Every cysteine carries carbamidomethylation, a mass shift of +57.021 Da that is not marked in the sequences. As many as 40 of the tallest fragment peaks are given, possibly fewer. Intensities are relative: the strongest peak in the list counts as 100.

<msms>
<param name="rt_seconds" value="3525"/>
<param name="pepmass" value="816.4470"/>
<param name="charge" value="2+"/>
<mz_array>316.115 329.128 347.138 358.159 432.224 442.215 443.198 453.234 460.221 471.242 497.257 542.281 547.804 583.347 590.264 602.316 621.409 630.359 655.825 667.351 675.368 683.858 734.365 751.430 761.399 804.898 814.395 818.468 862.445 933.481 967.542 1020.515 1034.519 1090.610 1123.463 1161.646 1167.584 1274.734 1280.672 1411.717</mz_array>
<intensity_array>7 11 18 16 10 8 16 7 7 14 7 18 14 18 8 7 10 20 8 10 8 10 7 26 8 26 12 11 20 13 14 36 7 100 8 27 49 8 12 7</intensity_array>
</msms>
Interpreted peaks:
ion	m/z
y5	583.35
y7	751.43
y10	1090.61
y11	1161.65
y12	1274.73
b3	358.16
b4	471.24
b5	542.28
b4-18	453.23
Proposed peptides:
1. EDLLAPEIPAPPEIK (90%)
PTMs: none | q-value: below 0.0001 | Order taken from the database: E1-L3, P6-I8, P9-A10, P11-K15

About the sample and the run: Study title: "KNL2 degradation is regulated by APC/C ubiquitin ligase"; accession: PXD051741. Sample from Arabidopsis thaliana. Conditions of this sample: extract: IgG bead affinity purification, in-gel tryptic digest. For digestion, trypsin was used. The data come from maXis.